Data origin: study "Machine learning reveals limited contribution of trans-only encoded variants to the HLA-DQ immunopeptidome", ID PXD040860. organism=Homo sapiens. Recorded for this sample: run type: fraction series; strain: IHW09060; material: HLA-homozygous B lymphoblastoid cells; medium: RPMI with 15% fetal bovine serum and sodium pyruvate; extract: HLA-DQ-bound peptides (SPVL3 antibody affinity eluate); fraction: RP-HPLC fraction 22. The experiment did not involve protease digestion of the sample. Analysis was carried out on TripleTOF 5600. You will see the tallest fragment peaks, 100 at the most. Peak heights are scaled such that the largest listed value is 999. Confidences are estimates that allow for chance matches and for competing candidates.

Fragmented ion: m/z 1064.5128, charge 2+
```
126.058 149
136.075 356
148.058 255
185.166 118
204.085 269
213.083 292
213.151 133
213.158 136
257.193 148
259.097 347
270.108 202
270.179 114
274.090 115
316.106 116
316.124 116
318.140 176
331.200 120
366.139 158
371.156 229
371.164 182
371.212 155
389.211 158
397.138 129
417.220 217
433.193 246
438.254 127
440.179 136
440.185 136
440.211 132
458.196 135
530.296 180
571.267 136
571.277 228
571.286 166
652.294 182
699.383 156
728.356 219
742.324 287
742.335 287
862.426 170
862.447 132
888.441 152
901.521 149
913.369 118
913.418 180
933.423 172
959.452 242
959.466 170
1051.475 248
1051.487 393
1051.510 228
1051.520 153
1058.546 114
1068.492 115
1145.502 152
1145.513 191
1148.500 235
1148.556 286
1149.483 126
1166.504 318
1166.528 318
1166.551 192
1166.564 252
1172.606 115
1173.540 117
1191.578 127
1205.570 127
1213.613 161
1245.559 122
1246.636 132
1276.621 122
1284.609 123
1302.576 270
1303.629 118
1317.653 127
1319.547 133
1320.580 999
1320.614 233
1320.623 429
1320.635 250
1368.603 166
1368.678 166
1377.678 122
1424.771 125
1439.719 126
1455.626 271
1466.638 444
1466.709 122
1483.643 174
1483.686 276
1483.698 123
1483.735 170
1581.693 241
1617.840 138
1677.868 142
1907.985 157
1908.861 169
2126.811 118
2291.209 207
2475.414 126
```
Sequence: DPGTSIKYSCNPGYVLVGEE (confidence 99%)
Modifications: none
Theoretical neutral mass: 2126.9830 Da
Mass error: +13.2 ppm
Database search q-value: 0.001
Protein's organism: Homo sapiens
Matched peaks: 136.075 -> Imm-Y | 148.058 -> y1 | 213.083 -> b2 | 259.097 -> y2-H2O | 270.108 -> b3 | 270.179 -> int. LVG | 316.106 -> y3-H2O | 318.140 -> int. PGY | 371.156 -> b4 | 433.193 -> y4 | 440.179 -> b5-H2O | 458.196 -> b5 | 530.296 -> int. PGYVL | 571.277 -> b6 | 652.294 -> b13-NH3(2+) | 699.383 -> b7 | 742.335 -> b14(2+) | 862.426 -> b8 | 1058.546 -> y10-H2O | 1148.500 -> b11-H2O | 1149.483 -> b11-NH3 | 1166.504 -> b11 | 1245.559 -> b12-H2O | 1302.576 -> b13-H2O | 1320.580 -> b13 | 1466.638 -> b14-NH3 | 1483.643 -> b14